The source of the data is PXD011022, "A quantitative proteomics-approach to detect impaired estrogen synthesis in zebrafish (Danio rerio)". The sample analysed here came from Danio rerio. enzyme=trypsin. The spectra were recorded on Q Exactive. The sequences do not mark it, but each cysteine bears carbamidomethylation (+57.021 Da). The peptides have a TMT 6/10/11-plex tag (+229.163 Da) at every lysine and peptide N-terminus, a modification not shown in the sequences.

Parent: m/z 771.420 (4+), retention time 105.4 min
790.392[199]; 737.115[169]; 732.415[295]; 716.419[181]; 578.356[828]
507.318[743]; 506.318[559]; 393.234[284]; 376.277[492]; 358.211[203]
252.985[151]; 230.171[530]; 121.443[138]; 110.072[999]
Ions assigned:
* 376.277 = y1
* 507.318 = y2
* 578.356 = y3
* 358.211 = y4 2+
* 393.234 = b1
* 506.318 = b2
* 732.415 = b4
* 110.072 = immonium H
* 230.171 = cleaved tag
Matches:
  YLPELLAEKDSLDSSFTHAMK | probable
PTMs: only the fixed ones | Chemical formula: C131[13C]12H227N28[15N]3O41S | Explained intensity: 85% | Backbone bonds with an ion: 7 of 20 | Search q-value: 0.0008 | From protein: KH domain-containing, RNA-binding, signal transduction-associated protein 1 (khdrbs1a, Q6NW56) | Protein's organism: Danio rerio | Measured neutral mass: 3081.651 Da | Order not shown by the fragments: P3-E4, L5-T17